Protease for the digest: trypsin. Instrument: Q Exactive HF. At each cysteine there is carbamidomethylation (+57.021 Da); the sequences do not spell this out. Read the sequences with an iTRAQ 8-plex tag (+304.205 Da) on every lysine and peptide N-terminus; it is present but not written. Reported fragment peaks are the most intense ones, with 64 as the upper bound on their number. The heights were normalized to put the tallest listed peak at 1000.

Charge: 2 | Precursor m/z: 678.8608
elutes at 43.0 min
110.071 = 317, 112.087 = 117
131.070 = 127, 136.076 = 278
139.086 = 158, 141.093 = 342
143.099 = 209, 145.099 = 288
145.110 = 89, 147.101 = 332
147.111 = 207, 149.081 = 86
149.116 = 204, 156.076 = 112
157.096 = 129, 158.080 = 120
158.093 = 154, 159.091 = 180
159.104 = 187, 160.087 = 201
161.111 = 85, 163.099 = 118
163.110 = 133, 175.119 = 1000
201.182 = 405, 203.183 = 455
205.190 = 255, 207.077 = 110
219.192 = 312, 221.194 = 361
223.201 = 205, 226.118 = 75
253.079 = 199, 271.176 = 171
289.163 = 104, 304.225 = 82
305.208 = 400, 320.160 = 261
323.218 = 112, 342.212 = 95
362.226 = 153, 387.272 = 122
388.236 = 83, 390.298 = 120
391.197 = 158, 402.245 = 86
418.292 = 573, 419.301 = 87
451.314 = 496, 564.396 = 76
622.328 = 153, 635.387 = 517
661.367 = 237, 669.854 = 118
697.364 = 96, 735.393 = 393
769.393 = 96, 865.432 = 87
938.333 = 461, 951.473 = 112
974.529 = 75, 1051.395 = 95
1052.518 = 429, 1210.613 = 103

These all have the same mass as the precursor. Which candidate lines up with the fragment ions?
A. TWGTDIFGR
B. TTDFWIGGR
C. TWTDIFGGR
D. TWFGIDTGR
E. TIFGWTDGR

B = TTDFWIGGR.

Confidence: 99%
Fragment annotation: imm. R-NH3 = 112.087; y1-NH3 = 158.093; imm. W = 159.091; y1 = 175.119; y3 = 289.163; y4 = 402.245; b3 = 622.328; p-H2O++ = 669.854; y6 = 735.393; b4 = 769.393; y8 = 951.473